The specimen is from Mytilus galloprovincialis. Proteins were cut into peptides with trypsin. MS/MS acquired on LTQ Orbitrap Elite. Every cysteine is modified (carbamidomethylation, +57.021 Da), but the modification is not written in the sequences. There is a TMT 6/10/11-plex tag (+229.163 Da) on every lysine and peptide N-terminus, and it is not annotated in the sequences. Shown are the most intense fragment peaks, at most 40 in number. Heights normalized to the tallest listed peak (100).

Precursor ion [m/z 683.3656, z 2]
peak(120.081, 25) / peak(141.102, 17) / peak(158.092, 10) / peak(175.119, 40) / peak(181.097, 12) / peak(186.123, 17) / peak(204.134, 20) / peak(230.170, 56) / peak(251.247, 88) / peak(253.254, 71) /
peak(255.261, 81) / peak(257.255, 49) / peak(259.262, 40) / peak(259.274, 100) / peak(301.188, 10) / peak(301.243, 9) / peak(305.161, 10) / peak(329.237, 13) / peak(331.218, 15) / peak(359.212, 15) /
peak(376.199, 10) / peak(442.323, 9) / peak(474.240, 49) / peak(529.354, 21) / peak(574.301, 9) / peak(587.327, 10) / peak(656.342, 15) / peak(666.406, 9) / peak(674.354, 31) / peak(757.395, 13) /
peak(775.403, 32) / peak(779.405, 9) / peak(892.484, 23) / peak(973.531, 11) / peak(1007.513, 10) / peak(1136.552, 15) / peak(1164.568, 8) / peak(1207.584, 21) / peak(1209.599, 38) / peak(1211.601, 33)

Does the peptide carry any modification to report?
No.

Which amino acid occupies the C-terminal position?
That is arginine (R).

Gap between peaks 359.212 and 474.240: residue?
Gap: 115.028 | Match: aspartate (D) | Residue mass: 115.027

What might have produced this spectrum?
EDISTPTAFR (prob. 99%)

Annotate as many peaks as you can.
175.119	y1
779.405	y7
892.484	y8
1007.513	y9
359.212	b1
474.240	b2
587.327	b3
674.354	b4
775.403	b5
158.092	y1-NH3
305.161	y2-NH3
376.199	y3-NH3
574.301	y5-NH3
656.342	b4-H2O
757.395	b5-H2O
331.218	a1
120.081	imm(F)
230.170	whole tag

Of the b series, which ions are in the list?
b1, b2, b3, b4 and b5.

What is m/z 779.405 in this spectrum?
Peak m/z 779.405 -> y7: the last 7 residues (STPTAFR), charge 1+.

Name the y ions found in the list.
y1, y7, y8 and y9.

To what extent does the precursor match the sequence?
+2.0 ppm, based on a calculated m/z of 683.3642.